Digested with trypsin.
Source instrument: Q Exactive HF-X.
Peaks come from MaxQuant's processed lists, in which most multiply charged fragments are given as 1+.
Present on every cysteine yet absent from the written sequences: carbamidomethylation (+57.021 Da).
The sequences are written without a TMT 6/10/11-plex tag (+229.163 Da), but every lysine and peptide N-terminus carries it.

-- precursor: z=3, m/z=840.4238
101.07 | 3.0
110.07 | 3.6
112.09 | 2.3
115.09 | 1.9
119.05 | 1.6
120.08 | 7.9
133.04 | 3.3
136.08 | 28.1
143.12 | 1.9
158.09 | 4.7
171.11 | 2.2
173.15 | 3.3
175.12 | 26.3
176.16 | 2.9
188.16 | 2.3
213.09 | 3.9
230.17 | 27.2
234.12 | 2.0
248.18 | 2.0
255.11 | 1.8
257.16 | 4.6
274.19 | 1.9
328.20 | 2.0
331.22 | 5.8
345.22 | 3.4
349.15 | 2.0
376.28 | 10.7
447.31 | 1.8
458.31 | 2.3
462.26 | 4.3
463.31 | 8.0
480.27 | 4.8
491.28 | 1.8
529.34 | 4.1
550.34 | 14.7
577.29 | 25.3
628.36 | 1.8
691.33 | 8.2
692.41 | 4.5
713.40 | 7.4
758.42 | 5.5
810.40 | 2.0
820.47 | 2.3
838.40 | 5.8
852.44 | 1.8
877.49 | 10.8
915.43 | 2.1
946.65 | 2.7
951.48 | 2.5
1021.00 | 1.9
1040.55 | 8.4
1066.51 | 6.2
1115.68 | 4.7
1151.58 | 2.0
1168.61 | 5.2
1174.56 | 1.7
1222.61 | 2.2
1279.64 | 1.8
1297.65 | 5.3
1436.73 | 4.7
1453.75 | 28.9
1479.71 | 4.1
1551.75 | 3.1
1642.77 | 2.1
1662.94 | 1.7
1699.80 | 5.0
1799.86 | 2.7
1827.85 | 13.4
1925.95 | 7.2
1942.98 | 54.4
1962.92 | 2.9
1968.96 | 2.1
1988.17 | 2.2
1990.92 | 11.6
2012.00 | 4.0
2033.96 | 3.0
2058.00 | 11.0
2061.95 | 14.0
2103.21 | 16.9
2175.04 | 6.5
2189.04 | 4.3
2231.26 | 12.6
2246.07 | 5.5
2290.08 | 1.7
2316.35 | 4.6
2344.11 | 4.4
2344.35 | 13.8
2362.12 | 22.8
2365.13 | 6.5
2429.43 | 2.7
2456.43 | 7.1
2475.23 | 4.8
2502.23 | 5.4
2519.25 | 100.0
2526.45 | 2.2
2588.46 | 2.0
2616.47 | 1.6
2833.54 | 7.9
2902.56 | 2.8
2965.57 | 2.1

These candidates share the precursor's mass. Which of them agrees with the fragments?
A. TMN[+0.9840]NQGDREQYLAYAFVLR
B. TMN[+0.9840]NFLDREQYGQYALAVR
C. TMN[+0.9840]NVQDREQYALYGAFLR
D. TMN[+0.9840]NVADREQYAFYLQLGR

B (TMN[+0.9840]NFLDREQYGQYALAVR).

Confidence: confident, 99%
Fragment assignments: 101.07: imm(Q) | 112.09: imm(R-NH3) | 120.08: imm(F) | 136.08: imm(Y) | 143.12: int. AV-CO | 158.09: y1-NH3 | 171.11: int. AV | 175.12: y1 | 230.17: tag ion | 257.16: y2-NH3 | 274.19: y2 | 328.20: y3-NH3 | 331.22: b1 | 345.22: y3 | 349.15: int. QYG | 458.31: y4 | 462.26: b2 | 529.34: y5 | 577.29: b3 | 691.33: b4 | 692.41: y6 | 810.40: a5 | 820.47: y7 | 838.40: b5 | 877.49: y8 | 951.48: b6 | 1021.00: y17-NH3²⁺ | 1040.55: y9 | 1066.51: b7 | 1151.58: y10-NH3 | 1168.61: y10 | 1222.61: b8 | 1279.64: y11-H2O | 1297.65: y11 | 1436.73: y12-NH3 | 1453.75: y12 | 1479.71: b10 | 1551.75: y13-NH3 | 1642.77: b11 | 1699.80: b12 | 1799.86: a13 | 1827.85: b13 | 1925.95: y16-NH3 | 1942.98: y16 | 1962.92: a14 | 1990.92: b14 | 2033.96: a15 | 2058.00: y17 | 2061.95: b15 | 2175.04: b16 | 2189.04: y18 | 2246.07: b17 | 2519.25: precursor